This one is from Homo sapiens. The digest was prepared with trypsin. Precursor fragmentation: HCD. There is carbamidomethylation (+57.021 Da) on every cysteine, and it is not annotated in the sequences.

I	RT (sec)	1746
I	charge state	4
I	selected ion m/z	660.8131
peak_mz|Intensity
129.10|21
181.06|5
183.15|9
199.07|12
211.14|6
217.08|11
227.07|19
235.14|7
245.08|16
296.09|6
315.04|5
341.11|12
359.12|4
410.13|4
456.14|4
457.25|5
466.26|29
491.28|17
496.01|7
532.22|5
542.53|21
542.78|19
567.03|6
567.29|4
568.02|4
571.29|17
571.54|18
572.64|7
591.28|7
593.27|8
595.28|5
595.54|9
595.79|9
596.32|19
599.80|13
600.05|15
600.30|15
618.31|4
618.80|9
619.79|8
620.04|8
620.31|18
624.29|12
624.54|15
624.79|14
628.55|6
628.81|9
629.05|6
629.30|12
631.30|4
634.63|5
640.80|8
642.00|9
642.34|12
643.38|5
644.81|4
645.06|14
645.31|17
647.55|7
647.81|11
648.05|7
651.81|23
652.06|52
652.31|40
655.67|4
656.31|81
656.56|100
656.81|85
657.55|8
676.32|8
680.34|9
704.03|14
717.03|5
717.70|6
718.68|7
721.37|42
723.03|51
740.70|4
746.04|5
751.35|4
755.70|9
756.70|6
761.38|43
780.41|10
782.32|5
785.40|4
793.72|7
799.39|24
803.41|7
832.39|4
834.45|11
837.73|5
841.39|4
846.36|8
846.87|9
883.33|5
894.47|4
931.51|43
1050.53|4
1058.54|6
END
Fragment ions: {"129.10": "y1-H2O", "183.15": "internal-PL-CO", "211.14": "internal-PL", "217.08": "a2", "227.07": "b2-H2O", "245.08": "b2", "341.11": "b3-H2O", "359.12": "b3", "456.14": "b4-H2O", "457.25": "y8-H2O++", "466.26": "y8++", "491.28": "y4", "532.22": "b10-H2O++", "571.29": "y21++++", "571.54": "y21++++ iso1", "572.64": "y15+++", "596.32": "y16+++", "599.80": "y22++++", "600.05": "y22++++ iso1", "600.30": "y22++++ iso2", "620.31": "y5", "628.55": "y23++++", "629.30": "internal-PLTEGM", "642.00": "y17+++", "642.34": "y17+++ iso1", "656.31": "prec-H2O++++", "656.56": "prec-NH3++++", "656.81": "prec-NH3++++ iso1", "704.03": "y19+++", "721.37": "y6", "723.03": "y20+++", "761.38": "y21+++", "780.41": "y14++", "782.32": "b15-H2O++", "799.39": "y22+++", "834.45": "y7", "837.73": "y23+++", "846.36": "b16-H2O++", "846.87": "b16-NH3++", "931.51": "y8"}
Best hit: EDNDGEGHARPQSGMKPLTEGMRK [confident]
Modified residues: none
Precursor error: +2.0 ppm
Matched intensity: 61%
Backbone bonds with an ion: 14 of 23
Protein: Diphthine methyltransferase (DPH7, Q9BTV6)
Position in protein: 382-405
Organism: Homo sapiens
Neutral mass: 2639.223 Da
Residues whose order the peaks leave open: E6-G7, P11-K16, G21-K24